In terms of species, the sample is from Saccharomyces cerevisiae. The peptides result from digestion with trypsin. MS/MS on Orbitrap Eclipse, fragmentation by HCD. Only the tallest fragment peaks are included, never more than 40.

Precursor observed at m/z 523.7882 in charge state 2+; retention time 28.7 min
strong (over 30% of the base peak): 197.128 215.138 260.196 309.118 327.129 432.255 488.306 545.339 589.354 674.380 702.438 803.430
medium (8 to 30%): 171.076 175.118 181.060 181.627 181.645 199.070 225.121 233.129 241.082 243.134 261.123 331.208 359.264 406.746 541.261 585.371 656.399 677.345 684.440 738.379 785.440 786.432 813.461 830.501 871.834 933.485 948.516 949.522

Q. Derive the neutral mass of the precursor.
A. 1045.562 Da, obtained as 2 × (m/z − 1.00728).

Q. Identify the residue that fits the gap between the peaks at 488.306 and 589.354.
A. The gap is 101.048, which matches threonine (T), residue mass 101.048.

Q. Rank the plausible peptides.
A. ESQLTEVLK
Posterior probability: 99%

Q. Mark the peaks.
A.
| m/z | ion |
|---|---|
| 260.196 | y2 |
| 359.264 | y3 |
| 488.306 | y4 |
| 589.354 | y5 |
| 702.438 | y6 |
| 830.501 | y7 |
| 813.461 | y7-17 |
| 406.746 | y7-18^2+ |
| 199.070 | b2-18 |
| 327.129 | b3-18 |
| 541.261 | b5-18 |